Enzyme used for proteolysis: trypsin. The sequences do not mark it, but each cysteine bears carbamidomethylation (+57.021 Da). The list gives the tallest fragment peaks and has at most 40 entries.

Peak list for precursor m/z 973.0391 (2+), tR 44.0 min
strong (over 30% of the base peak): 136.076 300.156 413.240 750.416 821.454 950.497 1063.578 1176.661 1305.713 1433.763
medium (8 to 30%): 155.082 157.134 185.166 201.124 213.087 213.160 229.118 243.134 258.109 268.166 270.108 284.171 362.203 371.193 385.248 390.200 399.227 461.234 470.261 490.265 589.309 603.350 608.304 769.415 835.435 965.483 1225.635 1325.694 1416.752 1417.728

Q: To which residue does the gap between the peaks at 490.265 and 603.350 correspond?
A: The two peaks differ by 113.085; this matches leucine or isoleucine (L/I), residue mass 113.084.

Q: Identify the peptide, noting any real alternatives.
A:
1) ALDLVQELLEAFLQSGAK | 99%

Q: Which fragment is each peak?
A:
* 300.156 = b3
* 950.497 = y9
* 1063.578 = y10
* 821.454 = y8
* 1433.763 = y13
* 413.240 = b4
* 1176.661 = y11
* 1305.713 = y12
* 750.416 = y7
* 1416.752 = y13-NH3
* 362.203 = y4
* 371.193 = internal-QEL
* 258.109 = internal-QE
* 385.248 = a4
* 201.124 = y2-NH3
* 603.350 = y6
* 490.265 = y5
* 229.118 = internal-LD
* 243.134 = internal-EL
* 185.166 = internal-LV-CO
* 157.134 = a2
* 470.261 = internal-LVQE
* 769.415 = b7
* 1325.694 = b12-NH3
* 213.160 = internal-LV

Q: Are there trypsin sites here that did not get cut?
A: Missed cleavages: none.

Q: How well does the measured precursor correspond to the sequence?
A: Compared with the calculated m/z (973.0357), the error amounts to +3.5 ppm.